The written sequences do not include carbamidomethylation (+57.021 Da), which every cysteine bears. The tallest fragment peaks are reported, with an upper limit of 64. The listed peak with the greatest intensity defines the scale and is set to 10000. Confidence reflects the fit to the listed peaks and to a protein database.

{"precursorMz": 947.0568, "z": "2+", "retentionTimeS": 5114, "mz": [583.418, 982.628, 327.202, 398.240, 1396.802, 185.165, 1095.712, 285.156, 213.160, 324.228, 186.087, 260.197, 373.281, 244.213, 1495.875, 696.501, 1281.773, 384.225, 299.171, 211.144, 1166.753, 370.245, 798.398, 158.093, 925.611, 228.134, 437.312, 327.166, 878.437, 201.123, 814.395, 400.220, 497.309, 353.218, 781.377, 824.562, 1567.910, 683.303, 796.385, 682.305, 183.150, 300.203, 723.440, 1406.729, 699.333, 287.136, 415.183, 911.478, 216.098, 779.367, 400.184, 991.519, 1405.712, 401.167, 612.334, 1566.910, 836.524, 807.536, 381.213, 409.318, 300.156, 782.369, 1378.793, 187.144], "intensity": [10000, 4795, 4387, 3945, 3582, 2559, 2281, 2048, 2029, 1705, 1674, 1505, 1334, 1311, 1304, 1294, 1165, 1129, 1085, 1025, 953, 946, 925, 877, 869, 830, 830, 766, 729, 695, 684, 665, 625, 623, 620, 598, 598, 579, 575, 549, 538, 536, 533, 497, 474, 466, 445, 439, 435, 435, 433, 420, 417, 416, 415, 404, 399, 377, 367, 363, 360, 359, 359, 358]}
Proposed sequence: VINAVDDALGTQIPLLLK
ID confidence: secure, 99%
Molecular formula: C86H149N21O26
Mass error: +0.4 ppm
Cleavages seen: 14 of 17
Precursor neutral mass: 1892.099 Da
Stretches of unproven order: V1-I2, P14-L15, L17-K18
Fragment assignments: 583.418 y5 | 982.628 y9 | 327.202 b3 | 398.240 b4 | 1396.802 y13 | 185.165 a2 | 1095.712 y10 | 285.156 int. NAV | 213.160 b2 | 324.228 int. IPL | 186.087 int. NA | 260.197 y2 | 373.281 y3 | 1495.875 y14 | 696.501 y6 | 1281.773 y12 | 299.171 int. INA | 211.144 int. IP | 1166.753 y11 | 370.245 a4 | 798.398 b8 | 158.093 int. NA-CO | 925.611 y8 | 228.134 int. IN | 437.312 int. IPLL | 400.220 int. LGTQ | 497.309 b5 | 781.377 b8-NH3 | 824.562 y7 | 1567.910 y15 iso1 | 183.150 int. IP-CO | 287.136 int. GTQ | 415.183 int. DDAL | 911.478 b9 | 400.184 int. NAVD | 401.167 int. AVDD | 612.334 b6 | 1566.910 y15 | 807.536 y7-NH3 | 381.213 b4-NH3 | 300.156 int. DAL | 1378.793 y13-H2O

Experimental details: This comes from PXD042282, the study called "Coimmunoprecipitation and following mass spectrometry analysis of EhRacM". Sample source (organism): Entamoeba histolytica HM-1:IMSS. Recorded for this sample: strain: HM-1:IMSS; material: trophozoites; genotype: HA-EhRacM overexpression; treatment: DSP crosslinking; medium: BIS medium; extract: anti-HA co-immunoprecipitation eluate. Digested with trypsin. The instrument was Orbitrap Fusion Lumos.